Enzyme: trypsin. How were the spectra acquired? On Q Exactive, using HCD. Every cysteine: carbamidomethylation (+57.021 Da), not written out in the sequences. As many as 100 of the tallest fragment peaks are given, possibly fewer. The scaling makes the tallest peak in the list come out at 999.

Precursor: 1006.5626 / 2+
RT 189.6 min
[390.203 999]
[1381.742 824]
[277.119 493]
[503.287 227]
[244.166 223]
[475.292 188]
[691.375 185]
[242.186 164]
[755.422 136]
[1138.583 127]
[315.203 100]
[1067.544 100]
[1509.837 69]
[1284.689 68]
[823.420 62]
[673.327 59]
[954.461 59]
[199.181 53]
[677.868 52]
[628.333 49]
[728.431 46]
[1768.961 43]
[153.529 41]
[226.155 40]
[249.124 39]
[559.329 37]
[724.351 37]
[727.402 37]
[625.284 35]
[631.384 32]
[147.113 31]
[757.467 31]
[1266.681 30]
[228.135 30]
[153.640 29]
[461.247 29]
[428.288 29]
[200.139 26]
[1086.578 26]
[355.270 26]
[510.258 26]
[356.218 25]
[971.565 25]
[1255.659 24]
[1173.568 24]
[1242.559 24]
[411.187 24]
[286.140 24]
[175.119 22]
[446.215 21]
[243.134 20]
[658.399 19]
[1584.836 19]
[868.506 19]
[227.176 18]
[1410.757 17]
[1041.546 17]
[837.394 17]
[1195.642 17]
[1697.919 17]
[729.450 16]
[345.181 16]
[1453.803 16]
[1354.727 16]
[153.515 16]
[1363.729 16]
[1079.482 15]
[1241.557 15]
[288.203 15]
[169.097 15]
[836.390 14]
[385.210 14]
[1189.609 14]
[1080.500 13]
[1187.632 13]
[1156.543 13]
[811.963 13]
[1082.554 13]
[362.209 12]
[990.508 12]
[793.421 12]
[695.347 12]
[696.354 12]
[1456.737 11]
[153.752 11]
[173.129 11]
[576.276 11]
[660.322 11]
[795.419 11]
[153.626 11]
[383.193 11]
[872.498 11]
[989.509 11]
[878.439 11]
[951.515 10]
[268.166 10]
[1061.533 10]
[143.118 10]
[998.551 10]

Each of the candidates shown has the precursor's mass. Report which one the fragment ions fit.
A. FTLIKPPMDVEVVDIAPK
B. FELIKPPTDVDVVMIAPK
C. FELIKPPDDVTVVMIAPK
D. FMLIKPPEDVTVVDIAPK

B = FELIKPPTDVDVVMIAPK.

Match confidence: confident
Identified fragments: 147.113 (y1), 244.166 (y2), 315.203 (y3), 428.288 (y4), 559.329 (y5), 658.399 (y6), 757.467 (y7), 872.498 (y8), 971.565 (y9), 1187.632 (y11), 1284.689 (y12), 1381.742 (y13), 691.375 (y13++), 1509.837 (y14), 755.422 (y14++), 811.963 (y15++), 868.506 (y16++), 277.119 (b2), 390.203 (b3), 503.287 (b4), 631.384 (b5), 728.431 (b6), 1255.659 (b11), 628.333 (b11++), 1354.727 (b12), 677.868 (b12++), 1453.803 (b13), 727.402 (b13++), 1584.836 (b14), 1697.919 (b15), 1768.961 (b16), 226.155 (y2-H2O), 1266.681 (y12-H2O), 1363.729 (y13-H2O), 249.124 (a2), 362.209 (a3), 475.292 (a4), 169.097 (int. AP), 199.181 (int. LI-CO), 227.176 (int. LI), 242.186 (int. IK), 243.134 (int. EL), 355.270 (int. LIK), 356.218 (int. ELI), 411.187 (int. PPTD), 510.258 (int. PPTDV), 625.284 (int. PPTDVD)